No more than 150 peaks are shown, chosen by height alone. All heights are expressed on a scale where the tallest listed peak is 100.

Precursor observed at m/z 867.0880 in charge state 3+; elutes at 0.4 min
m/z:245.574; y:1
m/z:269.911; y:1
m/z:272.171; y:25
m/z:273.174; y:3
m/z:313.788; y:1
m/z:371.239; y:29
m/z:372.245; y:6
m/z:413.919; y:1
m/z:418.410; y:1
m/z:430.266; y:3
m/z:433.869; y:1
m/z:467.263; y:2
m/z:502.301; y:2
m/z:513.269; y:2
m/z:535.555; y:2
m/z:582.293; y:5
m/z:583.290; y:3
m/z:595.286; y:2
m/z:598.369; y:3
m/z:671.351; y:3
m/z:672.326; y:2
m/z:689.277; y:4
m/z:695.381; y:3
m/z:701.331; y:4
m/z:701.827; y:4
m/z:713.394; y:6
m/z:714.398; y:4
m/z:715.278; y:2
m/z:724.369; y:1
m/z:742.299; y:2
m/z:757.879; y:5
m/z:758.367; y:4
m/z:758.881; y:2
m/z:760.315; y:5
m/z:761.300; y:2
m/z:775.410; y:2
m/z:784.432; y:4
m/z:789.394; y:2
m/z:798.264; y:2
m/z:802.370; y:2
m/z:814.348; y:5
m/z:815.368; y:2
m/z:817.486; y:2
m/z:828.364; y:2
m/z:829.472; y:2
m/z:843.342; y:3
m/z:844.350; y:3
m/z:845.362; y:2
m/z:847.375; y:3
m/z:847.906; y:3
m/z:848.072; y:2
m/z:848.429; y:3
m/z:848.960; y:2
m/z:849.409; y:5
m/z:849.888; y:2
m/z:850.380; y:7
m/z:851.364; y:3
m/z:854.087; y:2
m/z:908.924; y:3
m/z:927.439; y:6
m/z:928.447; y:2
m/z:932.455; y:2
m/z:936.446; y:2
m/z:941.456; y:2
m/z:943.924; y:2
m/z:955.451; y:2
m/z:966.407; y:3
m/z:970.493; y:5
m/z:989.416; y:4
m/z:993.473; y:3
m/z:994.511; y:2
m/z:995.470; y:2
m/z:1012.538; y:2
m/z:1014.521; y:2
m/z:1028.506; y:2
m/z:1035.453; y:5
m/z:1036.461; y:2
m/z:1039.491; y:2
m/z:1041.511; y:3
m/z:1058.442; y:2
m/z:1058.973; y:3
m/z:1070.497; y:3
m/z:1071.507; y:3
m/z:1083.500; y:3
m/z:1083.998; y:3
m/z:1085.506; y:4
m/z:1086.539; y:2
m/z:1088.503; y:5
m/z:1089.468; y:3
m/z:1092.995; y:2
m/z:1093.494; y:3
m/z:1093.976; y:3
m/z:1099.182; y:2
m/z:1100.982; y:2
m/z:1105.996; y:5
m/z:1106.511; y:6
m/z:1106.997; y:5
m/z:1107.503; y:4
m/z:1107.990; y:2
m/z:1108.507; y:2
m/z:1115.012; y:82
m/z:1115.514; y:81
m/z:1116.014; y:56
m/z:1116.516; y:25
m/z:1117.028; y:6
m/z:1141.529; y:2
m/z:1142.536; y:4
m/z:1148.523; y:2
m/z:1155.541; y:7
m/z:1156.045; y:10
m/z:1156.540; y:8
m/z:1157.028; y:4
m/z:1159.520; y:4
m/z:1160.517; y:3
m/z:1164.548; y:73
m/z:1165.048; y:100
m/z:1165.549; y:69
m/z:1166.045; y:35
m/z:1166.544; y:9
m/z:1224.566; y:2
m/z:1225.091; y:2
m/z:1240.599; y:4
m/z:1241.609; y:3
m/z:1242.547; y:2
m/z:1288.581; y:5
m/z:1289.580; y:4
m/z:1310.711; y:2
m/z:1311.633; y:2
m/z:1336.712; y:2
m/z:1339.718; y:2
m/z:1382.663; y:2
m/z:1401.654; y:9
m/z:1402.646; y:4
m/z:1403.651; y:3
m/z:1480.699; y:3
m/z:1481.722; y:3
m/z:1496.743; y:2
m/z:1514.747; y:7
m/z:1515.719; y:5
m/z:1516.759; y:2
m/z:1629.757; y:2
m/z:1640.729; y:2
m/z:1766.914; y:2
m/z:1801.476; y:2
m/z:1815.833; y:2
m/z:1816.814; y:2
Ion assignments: 272.171 y2 | 371.239 y3 | 598.369 y5 | 713.394 y6 | 784.432 y7 | 970.493 y9 | 1085.506 y10 | 1012.538 y19++ | 689.277 b6 | 760.315 b7 | 989.416 b9 | 1088.503 b10 | 1159.520 b11 | 1288.581 b12 | 1401.654 b13 | 1514.747 b14 | 1629.757 b15 | 1815.833 b17 | 695.381 y6-H2O | 742.299 b7-H2O | 843.342 b8-H2O | 1070.497 b10-H2O | 1141.529 b11-H2O | 1496.743 b14-H2O | 273.174 y2 13C | 372.245 y3 13C | 714.398 y6 13C | 844.350 b8-H2O 13C | 1071.507 b10-H2O 13C | 1160.517 b11 13C | 1289.580 b12 13C | 1402.646 b13 13C | 1403.651 b13 13C2
Leading candidate: EAMDELATQVAQ(+0.98)ILN(+0.98)GEADNIVPR
Est. probability: 0.98
Could also be: none in contention
Calculated monoisotopic mass: 2598.2483 Da | Bonds covered: 15 of 23 | Neutral mass: 2598.242 Da

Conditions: The proteins underwent trypsin digestion. MS/MS on LTQ Orbitrap Velos, fragmentation by CID.